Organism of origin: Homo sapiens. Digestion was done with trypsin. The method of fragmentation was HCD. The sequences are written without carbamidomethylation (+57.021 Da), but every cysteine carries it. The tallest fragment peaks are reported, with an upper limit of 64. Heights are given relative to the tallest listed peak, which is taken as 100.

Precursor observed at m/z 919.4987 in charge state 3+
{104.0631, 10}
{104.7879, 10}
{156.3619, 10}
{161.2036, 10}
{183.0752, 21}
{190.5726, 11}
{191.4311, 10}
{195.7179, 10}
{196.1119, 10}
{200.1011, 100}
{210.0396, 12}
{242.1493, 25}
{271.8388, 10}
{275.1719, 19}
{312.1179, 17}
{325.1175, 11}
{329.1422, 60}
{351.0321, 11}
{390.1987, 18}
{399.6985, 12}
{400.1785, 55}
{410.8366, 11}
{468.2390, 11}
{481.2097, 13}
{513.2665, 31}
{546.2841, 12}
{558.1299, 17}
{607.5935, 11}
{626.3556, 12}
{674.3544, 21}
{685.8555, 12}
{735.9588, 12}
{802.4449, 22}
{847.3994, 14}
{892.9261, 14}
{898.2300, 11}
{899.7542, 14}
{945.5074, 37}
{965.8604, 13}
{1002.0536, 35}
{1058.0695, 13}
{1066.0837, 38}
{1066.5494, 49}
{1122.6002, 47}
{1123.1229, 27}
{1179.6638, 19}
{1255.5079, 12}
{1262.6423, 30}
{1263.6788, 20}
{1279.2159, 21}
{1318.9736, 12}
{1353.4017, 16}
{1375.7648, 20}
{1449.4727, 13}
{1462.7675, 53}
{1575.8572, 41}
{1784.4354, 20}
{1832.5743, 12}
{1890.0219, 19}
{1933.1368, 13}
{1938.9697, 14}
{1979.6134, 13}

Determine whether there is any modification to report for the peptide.
Negative.

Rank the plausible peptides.
  AQEALLQLSQVLSLMETVKQGVDQK	near certain

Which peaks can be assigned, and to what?
b2 = 200.1011; b3 = 329.1422; b4 = 400.1785; y13 = 1462.7675; y20²⁺ = 1122.6002; y14 = 1575.8572; y19²⁺ = 1066.0837; y17²⁺ = 945.5074; y18²⁺ = 1002.0536; b5 = 513.2665; y11 = 1262.6423; LQ internal = 242.1493; y7 = 802.4449; y6 = 674.3544; y23²⁺ = 1279.2159; b2-NH3 = 183.0752; y17 = 1890.0219; y2 = 275.1719; y3 = 390.1987; b3-NH3 = 312.1179; y5 = 546.2841; b6 = 626.3556

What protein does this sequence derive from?
Perilipin-3 (PLIN3, O60664), residues 265 to 289.

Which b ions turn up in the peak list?
b2, b3, b4, b5 and b6.